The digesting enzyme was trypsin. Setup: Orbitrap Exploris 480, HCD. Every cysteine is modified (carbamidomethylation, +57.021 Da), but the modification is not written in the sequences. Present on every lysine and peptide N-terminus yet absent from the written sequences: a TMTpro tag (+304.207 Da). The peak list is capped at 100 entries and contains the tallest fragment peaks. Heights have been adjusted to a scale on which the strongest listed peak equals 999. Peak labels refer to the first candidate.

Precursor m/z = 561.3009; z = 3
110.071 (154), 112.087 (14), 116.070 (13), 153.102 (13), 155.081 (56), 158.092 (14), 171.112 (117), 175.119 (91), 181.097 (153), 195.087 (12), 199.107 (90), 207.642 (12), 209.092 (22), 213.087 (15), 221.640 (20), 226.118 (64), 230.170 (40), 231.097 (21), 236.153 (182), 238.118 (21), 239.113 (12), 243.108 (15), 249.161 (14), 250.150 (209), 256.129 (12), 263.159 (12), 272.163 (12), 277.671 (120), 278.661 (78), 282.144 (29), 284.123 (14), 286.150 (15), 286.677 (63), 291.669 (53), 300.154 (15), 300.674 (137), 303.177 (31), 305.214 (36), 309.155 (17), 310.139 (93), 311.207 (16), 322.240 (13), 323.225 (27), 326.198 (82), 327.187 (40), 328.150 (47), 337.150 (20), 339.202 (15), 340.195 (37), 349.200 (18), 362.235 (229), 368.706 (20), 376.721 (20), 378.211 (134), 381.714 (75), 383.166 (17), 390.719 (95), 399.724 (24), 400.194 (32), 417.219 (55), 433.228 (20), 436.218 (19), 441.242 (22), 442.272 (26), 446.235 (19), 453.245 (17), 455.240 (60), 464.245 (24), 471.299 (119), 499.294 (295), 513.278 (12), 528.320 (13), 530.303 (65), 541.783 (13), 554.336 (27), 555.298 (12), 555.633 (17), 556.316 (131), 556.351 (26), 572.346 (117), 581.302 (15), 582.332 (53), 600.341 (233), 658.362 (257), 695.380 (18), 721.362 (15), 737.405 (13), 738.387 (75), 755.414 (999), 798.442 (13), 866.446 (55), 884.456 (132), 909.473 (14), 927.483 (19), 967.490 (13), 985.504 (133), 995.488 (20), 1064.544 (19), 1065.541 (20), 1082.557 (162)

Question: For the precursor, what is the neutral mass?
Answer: M = (m/z − 1.00728) × 3 = 1680.881 Da.

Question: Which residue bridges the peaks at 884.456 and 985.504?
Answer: Gap 101.048: threonine (T), residue mass 101.048.

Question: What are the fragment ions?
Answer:
175.119  y(1)
303.177  y(2)
417.219  y(3)
530.303  y(4)
658.362  y(6)
755.414  y(7)
378.211  y(7)++
884.456  y(8)
985.504  y(9)
1082.557  y(10)
541.783  y(10)++
362.235  b(1)
499.294  b(2)
250.150  b(2)++
600.341  b(3)
300.674  b(3)++
349.200  b(4)++
798.442  b(5)
399.724  b(5)++
927.483  b(6)
464.245  b(6)++
158.092  y(1)-NH3
286.150  y(2)-NH3
400.194  y(3)-NH3
513.278  y(4)-NH3
738.387  y(7)-NH3
967.490  y(9)-H2O
582.332  b(3)-H2O
291.669  b(3)-H2O++
340.195  b(4)-H2O++
390.719  b(5)-H2O++
909.473  b(6)-H2O
455.240  b(6)-H2O++
471.299  a(2)
572.346  a(3)
555.298  precursor-H2O+++
155.081  PG internal
171.112  TP-CO internal
181.097  TP-H2O internal
199.107  TP internal
213.087  TQ(deam)-H2O internal
226.118  PGA internal
231.097  TQ(deam) internal
239.113  HT internal
243.108  NQ internal
282.144  TPT-H2O internal
284.123  Q(deam)PG internal
300.154  TPT internal
310.139  PTQ(deam)-H2O internal
328.150  PTQ(deam) internal
339.202  PGAL internal
453.245  PGALN internal
581.302  PGALNQ internal
110.071  immonium H
112.087  immonium R-NH3
305.214  tag ion
555.633  precursor-H2O+++ isotope

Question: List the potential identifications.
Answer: GHTPTQ(deam)PGALNQR, probability 0.99

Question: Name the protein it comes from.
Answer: Basement membrane-specific heparan sulfate proteoglycan core protein (HSPG2, P98160), residues 648 to 660.

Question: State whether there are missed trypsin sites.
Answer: The peptide contains none.

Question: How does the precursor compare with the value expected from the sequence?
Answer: That is an error of -3.5 ppm, since the calculated m/z is 561.3029.